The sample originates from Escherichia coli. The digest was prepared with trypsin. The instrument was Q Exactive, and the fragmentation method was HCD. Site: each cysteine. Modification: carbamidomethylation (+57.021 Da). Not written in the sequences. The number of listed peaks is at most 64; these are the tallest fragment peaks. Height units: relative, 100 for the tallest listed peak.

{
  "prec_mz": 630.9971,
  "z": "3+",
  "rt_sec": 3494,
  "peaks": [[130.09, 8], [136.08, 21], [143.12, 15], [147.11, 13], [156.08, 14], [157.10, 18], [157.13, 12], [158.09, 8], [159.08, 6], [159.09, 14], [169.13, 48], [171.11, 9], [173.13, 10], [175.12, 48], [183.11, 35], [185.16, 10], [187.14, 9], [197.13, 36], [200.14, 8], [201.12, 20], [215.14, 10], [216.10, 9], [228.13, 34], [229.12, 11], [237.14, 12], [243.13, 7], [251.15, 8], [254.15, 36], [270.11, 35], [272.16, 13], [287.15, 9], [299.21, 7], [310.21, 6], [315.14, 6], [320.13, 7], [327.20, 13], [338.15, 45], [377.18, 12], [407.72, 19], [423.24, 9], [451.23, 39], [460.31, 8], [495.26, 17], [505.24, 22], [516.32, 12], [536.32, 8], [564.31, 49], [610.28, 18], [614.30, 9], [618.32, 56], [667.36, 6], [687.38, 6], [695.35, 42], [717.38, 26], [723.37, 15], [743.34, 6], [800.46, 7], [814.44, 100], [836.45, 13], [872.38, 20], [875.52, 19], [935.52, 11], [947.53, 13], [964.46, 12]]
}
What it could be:
  AEHILMPGDIPVIQSDR, very high
Formula: C82H135N23O26S; Calculated monoisotopic mass: 1889.9669 Da; Explained intensity: 54%; Bond coverage: 10 of 16; Source protein: Octanoyltransferase (lipB, P60721); Taxon: Escherichia coli; Order not shown by the fragments: A1-H3, P7-D9, P11-V12, S15-D16
Marked peaks: 158.09 y1-17 | 169.13 internal-PV-28 | 175.12 y1 | 197.13 internal-PV | 201.12 internal-DI-28 | 216.10 internal-QS | 229.12 internal-DI | 251.15 internal-HI | 270.11 internal-PGD | 310.21 internal-IPV | 320.13 b3-18 | 338.15 b3 | 377.18 y3 | 407.72 y7(2+) | 423.24 a4 | 451.23 b4 | 505.24 y4 | 536.32 a5 | 564.31 b5 | 618.32 y5 | 667.36 a6 | 695.35 b6 | 814.44 y7 | 964.46 b9